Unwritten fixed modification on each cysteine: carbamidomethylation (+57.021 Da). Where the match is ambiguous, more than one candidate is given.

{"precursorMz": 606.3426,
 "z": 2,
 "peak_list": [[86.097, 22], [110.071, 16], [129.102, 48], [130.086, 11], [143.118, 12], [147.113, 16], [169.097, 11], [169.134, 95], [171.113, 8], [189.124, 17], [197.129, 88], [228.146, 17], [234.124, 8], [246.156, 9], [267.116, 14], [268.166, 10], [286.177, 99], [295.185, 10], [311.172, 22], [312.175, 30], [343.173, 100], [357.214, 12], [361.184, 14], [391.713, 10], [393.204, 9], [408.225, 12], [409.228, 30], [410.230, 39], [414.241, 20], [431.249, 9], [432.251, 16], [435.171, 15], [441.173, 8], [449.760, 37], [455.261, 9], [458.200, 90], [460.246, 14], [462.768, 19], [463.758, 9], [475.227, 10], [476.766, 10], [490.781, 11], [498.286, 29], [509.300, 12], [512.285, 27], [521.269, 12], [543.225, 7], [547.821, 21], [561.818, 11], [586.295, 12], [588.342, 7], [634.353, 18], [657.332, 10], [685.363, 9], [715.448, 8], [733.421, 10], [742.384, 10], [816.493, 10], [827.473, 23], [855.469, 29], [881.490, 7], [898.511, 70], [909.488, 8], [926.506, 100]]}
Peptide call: RAN[+0.9840]N[+0.9840]KVGLAPVA
Chance of being right: 99%
Modified residues: deamidation on N3 and deamidation on N4
Explained intensity: 46%
Cleavages seen: 10 of 11
Order not shown by the fragments: R1-A2
Explained peaks: 86.097 (L/I immonium) | 171.113 (y2-H2O) | 189.124 (y2) | 228.146 (b2) | 268.166 (y3-H2O) | 286.177 (y3) | 343.173 (b3) | 357.214 (y4) | 441.173 (b4-NH3) | 458.200 (b4) | 463.758 (b9 2+) | 512.285 (b10 2+) | 561.818 (b11 2+) | 586.295 (b5) | 685.363 (b6) | 742.384 (b7) | 827.473 (a8) | 855.469 (b8) | 898.511 (a9) | 909.488 (b9-NH3) | 926.506 (b9)

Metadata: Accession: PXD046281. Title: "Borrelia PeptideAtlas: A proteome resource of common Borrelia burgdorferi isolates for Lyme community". The sample originates from Borreliella burgdorferi. Recorded for this sample: run type: fraction series; strain: B31-5A4; extract: total proteome, high pH reversed-phase fractionation; fraction: fraction 11.